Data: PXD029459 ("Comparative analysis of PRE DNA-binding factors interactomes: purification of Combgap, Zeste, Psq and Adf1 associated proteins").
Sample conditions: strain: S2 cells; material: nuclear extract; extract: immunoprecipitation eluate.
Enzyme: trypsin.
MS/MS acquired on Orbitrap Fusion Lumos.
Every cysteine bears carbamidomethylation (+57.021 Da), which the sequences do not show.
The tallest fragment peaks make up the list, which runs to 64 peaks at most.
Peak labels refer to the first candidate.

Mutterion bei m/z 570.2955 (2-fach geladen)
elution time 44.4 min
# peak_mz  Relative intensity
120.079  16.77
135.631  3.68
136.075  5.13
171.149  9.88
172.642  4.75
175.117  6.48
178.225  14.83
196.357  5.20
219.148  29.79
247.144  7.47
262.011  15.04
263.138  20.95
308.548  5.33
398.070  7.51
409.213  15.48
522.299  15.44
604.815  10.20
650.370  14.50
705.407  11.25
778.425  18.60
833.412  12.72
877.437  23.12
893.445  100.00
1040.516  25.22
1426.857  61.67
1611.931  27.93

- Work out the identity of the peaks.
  {"175.117": "y1 +R", "409.213": "y3 +FS", "522.299": "y4 +I", "650.370": "y5 +Q", "778.425": "y6 +Q", "893.445": "y7 +D", "1040.516": "y8 +F", "247.144": "b2 +VF", "219.148": "a2", "120.079": "imm(F)"}

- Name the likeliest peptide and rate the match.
  VFDQQIFSR - 99%

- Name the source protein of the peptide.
  Wiskott-Aldrich syndrome protein family member (SCAR, F2FB81), residues 108 to 116 (shared; other genes: 1).

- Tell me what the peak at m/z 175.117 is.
  m/z 175.117 is assigned as y1, that is, the last residue (R), charge 1+.

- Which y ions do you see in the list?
  y1, y3, y4, y5, y6, y7 and y8.

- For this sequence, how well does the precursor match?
  Against the calculated m/z of 570.2958, the error is -0.6 ppm.